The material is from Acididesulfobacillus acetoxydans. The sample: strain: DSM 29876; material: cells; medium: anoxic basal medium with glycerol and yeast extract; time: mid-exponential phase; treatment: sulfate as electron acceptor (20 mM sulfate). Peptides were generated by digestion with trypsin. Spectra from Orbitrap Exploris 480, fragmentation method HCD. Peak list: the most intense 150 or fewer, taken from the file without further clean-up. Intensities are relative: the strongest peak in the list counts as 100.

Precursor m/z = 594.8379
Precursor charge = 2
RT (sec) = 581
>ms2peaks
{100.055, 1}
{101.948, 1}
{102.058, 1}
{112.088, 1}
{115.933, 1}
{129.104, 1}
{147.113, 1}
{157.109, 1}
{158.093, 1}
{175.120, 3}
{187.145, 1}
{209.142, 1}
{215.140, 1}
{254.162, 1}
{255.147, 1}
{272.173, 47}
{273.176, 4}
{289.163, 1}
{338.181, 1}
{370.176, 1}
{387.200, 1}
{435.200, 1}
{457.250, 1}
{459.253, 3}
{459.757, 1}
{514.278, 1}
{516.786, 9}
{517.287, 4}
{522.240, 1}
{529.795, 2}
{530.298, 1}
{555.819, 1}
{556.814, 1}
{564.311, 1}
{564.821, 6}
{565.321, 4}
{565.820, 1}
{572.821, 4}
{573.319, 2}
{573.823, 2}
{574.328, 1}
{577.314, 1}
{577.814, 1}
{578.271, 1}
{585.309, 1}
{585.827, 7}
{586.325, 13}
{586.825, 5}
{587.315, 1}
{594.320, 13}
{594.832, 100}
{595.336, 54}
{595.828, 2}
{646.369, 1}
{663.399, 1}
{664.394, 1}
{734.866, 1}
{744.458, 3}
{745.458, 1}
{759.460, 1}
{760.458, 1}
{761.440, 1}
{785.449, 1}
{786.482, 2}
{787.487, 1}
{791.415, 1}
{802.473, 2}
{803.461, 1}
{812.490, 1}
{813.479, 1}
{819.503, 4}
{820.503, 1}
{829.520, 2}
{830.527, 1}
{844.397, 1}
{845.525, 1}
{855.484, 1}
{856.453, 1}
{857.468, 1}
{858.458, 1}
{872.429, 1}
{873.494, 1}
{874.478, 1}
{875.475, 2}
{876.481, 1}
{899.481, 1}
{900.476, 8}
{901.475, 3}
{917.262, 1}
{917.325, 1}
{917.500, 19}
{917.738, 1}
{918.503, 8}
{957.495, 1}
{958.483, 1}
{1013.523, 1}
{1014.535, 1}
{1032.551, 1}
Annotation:
m/z 175.120: y1 +R
m/z 272.173: y2 +P
m/z 387.200: y3 +D
m/z 516.786: y9 2+
m/z 646.369: b6
m/z 802.473: b7 +R
m/z 917.500: b8 +D
m/z 459.253: b8 2+
m/z 157.109: y1-H2O
m/z 158.093: y1-NH3
m/z 254.162: y2-H2O
m/z 255.147: y2-NH3
m/z 370.176: y3-NH3
m/z 785.449: b7-NH3
m/z 899.481: b8-H2O
m/z 900.476: b8-NH3
m/z 585.827: precursor-H2O 2+
m/z 586.325: precursor-NH3 2+
m/z 594.832: precursor 2+
m/z 187.145: internal LT-CO
m/z 215.140: internal LT
m/z 112.088: imm R-NH3
m/z 273.176: y2 isotope
m/z 459.757: b8 2+ isotope
m/z 517.287: y9 2+ isotope
m/z 586.825: precursor-NH3 2+ isotope
m/z 595.336: precursor 2+ isotope
m/z 901.475: b8-NH3 isotope
m/z 918.503: b8 isotope
Call: RAGFLTRDPR
Confidence in the match: confident
PTMs: none | Formula: C51H85N19O14 | Error: +7.5 ppm | Share of listed intensity explained: 79% | Backbone bonds with an ion: 5 of 9 | From protein: Small ribosomal subunit protein uS9 (rpsI, A0A8S0W201) | Protein positions: 101-110 | Observed mass: 1187.661 Da | Order taken from the database: A2-T6